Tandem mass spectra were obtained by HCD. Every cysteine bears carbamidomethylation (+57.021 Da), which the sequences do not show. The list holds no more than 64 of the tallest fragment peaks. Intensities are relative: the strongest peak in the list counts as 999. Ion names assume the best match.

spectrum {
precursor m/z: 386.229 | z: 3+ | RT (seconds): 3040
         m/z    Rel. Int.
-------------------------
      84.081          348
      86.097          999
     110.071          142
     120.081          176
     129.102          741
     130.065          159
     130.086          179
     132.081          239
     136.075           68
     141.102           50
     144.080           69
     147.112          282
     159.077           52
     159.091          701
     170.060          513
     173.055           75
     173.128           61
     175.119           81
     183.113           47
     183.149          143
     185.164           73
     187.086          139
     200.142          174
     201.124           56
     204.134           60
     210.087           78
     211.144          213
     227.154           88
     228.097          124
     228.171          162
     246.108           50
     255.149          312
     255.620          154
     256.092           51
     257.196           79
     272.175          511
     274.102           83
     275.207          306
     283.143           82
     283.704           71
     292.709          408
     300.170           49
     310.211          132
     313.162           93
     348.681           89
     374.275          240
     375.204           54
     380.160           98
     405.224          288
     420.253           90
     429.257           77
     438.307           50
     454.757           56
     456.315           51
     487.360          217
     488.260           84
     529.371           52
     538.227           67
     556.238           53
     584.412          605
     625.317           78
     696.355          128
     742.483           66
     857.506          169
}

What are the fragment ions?
  86.097 immonium L/I
  129.102 y_1-H2O
  159.091 immonium W
  584.412 y_5
  272.175 a_2
  292.709 y_5++
  84.081 immonium K-NH3
  275.207 y_2
  147.112 y_1
  374.275 y_3
  487.360 y_4
  211.144 PL internal
  130.086 y_1-NH3
  857.506 y_8
  228.171 VK internal
  183.149 PL-CO internal
  310.211 PLV internal
  420.253 y_8-H2O++
  274.102 N(+0.98)GT internal
  257.196 y_2-H2O
  429.257 y_8++
  173.055 N(+0.98)G internal
  742.483 y_7
  556.238 b_5-NH3
  159.077 GT internal
  256.092 N(+0.98)GT-H2O internal
  438.307 PLVK internal
  300.170 b_2

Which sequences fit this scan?
#1 WIN(+0.98)GTPLVKK (prob. 0.99)

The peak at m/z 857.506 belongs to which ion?
Assignment for m/z 857.506: y_8, i.e. the last 8 residues (NGTPLVKK), charge 1+.

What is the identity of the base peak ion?
m/z 86.097 is labelled immonium L/I, which refers to the immonium ion of leucine or isoleucine.

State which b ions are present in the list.
b2.

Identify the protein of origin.
Serum amyloid P-component (APCS, P02743), residues 127 to 136.